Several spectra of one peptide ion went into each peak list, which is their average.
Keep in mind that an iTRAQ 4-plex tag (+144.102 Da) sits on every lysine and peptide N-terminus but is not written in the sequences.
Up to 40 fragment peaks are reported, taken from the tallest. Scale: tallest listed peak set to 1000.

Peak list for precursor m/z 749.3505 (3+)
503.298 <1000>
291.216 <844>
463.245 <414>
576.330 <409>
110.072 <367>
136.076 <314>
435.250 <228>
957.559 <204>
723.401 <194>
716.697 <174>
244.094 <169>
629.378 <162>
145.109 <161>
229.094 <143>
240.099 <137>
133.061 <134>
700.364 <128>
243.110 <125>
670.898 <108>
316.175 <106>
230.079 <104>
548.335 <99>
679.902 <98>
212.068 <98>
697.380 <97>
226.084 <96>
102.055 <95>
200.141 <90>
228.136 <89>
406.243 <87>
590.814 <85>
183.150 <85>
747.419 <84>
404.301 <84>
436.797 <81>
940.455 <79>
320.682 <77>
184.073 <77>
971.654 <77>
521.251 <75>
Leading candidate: GNFLFTS[Phospho]ESVNEGHPDK
Probability correct: 0.45
Alternative assignments: GNFLFTSES[Phospho]VNEGHPDK (prob. 0.30); GNFLFT[Phospho]SESVNEGHPDK (prob. 0.20)
Same sequence; the site is what is uncertain.
Annotation, assuming the first:
291.216: y(1)
406.243: y(2)
503.298: y(3)
320.682: y(4)(2+)
697.380: y(5)
940.455: y(7)
316.175: b(2)
463.245: b(3)
576.330: b(4)
723.401: b(5)
435.250: a(3)
548.335: a(4)
716.697: precursor-98(3+)
226.084: int NE-18
244.094: int NE
102.055: Imm-E
110.072: Imm-H
145.109: cleaved tag

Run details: In terms of species, the sample is from Plasmodium falciparum. The technique used to fragment the peptides was HCD.